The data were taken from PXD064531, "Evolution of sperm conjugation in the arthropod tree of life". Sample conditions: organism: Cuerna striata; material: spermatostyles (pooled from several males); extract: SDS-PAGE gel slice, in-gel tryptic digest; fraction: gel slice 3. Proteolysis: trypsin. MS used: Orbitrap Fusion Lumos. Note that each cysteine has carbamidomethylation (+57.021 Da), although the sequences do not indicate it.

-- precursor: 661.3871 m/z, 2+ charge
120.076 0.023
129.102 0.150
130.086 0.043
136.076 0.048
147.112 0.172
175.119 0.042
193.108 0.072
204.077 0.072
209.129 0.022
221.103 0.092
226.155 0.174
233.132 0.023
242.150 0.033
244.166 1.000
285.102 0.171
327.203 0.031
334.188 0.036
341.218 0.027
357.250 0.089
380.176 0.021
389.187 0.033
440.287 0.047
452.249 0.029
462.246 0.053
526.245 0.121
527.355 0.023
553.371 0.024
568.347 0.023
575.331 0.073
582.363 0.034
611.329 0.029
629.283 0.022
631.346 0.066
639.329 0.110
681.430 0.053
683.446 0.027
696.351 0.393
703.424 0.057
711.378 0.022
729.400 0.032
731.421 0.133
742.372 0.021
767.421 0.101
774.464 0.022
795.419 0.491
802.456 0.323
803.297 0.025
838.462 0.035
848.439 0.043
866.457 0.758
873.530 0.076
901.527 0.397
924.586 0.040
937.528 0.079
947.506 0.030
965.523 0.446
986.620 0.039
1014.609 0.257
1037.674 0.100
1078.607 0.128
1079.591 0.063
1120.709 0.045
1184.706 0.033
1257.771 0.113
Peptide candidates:
* HM(+15.99)LQLGVAVIPK, near certain
Modified residues: oxidation on M2
Chemical formula: C60H104N16O15S
Precursor error: +0.7 ppm
Share of listed intensity explained: 85%
Backbone bonds with an ion: 11 of 11
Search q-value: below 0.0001
Observed mass: 1320.760 Da
Peak assignments: y_1 147.112, y_2 244.166, y_3 357.250, y_5 527.355, y_7 683.446, y_9 924.586, y_10 1037.674, y_11 1184.706, b_2 285.102, b_4 526.245, b_5 639.329, b_6 696.351, b_7 795.419, b_8 866.457, b_9 965.523, b_10 1078.607, y_1-H2O 129.102, y_1-NH3 130.086, y_2-H2O 226.155, y_11-CH4SO 1120.709, b_2-CH4SO 221.103, b_3-CH4SO 334.188, b_3-H2O 380.176, b_4-CH4SO 462.246, b_5-CH4SO 575.331, b_7-CH4SO 731.421, b_8-CH4SO 802.456, b_8-H2O 848.439, b_9-CH4SO 901.527, b_9-H2O 947.506, b_10-CH4SO 1014.609, a_7 767.421, a_8 838.462, a_9 937.528, int. LQ 242.150, int. GVAV 327.203, int. LGVA 341.218, int. M(+15.99)LQ 389.187